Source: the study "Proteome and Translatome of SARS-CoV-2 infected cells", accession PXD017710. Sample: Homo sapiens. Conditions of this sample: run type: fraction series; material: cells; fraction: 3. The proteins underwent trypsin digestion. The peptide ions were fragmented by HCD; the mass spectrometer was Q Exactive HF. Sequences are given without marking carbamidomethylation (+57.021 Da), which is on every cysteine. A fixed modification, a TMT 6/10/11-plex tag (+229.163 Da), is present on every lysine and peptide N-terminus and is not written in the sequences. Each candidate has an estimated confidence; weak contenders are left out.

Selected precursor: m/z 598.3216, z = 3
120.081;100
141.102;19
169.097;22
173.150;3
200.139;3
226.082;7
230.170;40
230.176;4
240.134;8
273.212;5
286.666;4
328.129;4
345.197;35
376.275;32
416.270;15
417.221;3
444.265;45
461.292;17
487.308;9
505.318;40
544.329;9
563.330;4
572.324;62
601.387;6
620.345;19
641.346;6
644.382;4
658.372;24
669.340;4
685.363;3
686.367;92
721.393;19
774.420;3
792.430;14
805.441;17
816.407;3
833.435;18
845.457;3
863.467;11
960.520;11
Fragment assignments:
y1 376.28
y2 505.32
y3 620.35
y4 721.39
y5 792.43
y6 863.47
y7 960.52
b1 345.20
b2 444.27
b3 572.32
b4 686.37
b5 833.44
y2-H2O 487.31
y5-H2O 774.42
y6-H2O 845.46
b4-NH3 669.34
b5-NH3 816.41
a2 416.27
a3 544.33
a4 658.37
a5 805.44
PA-CO internal 141.10
PA internal 169.10
PAA internal 240.13
imm. F 120.08
tag ion 230.17
Matches:
1. DVQNFPAATDEK, 0.99
Modified residues: only the fixed ones
Monoisotopic mass: 1791.9409 Da
Matched intensity: 90%
Bond coverage: 11 of 11
Protein: Protein diaphanous homolog 1 (DIAPH1, O60610)
Taxon: Homo sapiens
Residues the ladder does not order: none